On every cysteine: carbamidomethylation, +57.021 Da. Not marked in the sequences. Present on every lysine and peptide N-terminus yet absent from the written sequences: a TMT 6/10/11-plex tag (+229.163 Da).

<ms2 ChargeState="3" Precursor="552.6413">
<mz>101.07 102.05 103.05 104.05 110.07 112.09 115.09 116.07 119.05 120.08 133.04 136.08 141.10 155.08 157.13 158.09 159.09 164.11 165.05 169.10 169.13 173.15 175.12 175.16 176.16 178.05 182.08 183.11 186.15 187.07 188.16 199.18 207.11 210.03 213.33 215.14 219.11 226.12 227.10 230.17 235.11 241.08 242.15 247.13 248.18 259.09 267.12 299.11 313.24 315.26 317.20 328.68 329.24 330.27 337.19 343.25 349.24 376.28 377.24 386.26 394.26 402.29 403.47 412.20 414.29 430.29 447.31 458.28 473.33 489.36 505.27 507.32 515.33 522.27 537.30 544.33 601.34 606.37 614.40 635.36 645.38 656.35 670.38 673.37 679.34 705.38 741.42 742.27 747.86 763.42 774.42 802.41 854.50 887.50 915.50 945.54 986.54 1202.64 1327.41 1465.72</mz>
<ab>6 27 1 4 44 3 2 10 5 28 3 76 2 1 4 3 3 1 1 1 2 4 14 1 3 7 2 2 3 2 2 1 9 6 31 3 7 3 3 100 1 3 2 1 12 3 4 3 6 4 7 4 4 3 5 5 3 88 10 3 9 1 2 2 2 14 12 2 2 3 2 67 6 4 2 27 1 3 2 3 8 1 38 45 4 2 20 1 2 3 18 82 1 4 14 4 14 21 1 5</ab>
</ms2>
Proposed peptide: SLNEELAYMK (0.99)
Modifications: only the fixed ones
Elemental formula: C68[13C]8H124N14[15N]2O22S
Calculated monoisotopic mass: 1654.9006 Da
Precursor error: +0.9 ppm
Intensity explained: 63%
Cleavages seen: 9 of 9
Measured neutral mass: 1654.902 Da
Specificity: one end was not made by the enzyme
Order not fixed by the main ion series: none
Interpreted peaks: 102.05 [imm(E)], 104.05 [imm(M)], 136.08 [imm(Y)], 207.11 [AY-CO internal], 230.17 [intact tag], 235.11 [AY internal], 241.08 [EE-H2O internal], 259.09 [EE internal], 317.20 [b1], 376.28 [y1], 402.29 [a2], 430.29 [b2], 507.32 [y2], 544.33 [b3], 645.38 [a4], 656.35 [b4-NH3], 670.38 [y3], 673.37 [b4], 741.42 [y4], 774.42 [a5], 802.41 [b5], 854.50 [y5], 887.50 [a6], 915.50 [b6], 986.54 [b7]

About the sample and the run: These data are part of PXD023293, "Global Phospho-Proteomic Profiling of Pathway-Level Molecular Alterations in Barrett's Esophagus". This sample is of Homo sapiens origin. Sample conditions: material: esophageal biopsy; multiplexed: Barrett's esophagus, paired adjacent normal and non-Barrett's control biopsies. The digestion used trypsin. MS instrument: Q Exactive HF-X. Note that fragments of known charge are reported as if singly charged.